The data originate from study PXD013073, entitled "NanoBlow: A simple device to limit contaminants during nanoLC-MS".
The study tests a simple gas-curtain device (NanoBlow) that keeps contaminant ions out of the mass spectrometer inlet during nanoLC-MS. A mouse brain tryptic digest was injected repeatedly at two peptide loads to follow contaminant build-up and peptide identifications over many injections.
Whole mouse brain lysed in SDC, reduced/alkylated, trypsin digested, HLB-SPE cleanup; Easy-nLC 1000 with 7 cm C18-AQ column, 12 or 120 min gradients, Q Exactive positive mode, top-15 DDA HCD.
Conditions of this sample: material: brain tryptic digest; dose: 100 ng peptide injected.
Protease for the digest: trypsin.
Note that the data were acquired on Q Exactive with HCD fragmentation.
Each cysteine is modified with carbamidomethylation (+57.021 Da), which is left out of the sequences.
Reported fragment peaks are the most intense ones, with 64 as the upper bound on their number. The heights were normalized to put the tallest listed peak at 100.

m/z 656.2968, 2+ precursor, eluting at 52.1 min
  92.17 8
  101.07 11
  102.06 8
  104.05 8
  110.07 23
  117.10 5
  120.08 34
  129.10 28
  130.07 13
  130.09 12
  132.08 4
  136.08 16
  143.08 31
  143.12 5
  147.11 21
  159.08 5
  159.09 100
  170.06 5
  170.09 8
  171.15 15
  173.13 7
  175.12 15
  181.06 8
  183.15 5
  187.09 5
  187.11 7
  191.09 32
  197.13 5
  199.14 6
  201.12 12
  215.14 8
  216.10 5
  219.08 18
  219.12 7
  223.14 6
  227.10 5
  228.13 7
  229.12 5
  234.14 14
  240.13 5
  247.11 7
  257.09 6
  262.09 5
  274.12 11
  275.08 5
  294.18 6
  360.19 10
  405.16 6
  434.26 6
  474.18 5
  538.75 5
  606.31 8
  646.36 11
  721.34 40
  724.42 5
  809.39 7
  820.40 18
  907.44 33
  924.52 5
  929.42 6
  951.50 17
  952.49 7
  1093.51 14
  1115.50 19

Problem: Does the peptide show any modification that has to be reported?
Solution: Yes. Present: deamidation on N6.

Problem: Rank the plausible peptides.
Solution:
* SMWSVN(+0.98)GDSISK, 99%

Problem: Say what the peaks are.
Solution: 159.09 = imm W | 721.34 = y7 | 907.44 = y9 | 191.09 = a2 | 129.10 = y1-H2O | 147.11 = y1 | 820.40 = y8 | 219.08 = b2 | 1093.51 = y10 | 234.14 = y2 | 130.09 = y1-NH3 | 201.12 = int. SI | 274.12 = int. WS | 104.05 = imm M | 606.31 = y6 | 173.13 = int. SI-CO | 187.11 = int. SV | 434.26 = y4 | 405.16 = b3 | 474.18 = b4-H2O | 538.75 = y10-NH3^2

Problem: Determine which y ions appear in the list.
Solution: y1, y2, y4, y6, y7, y8, y9 and y10.

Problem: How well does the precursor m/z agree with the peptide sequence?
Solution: The expected m/z is 656.2979, making the error -1.7 ppm.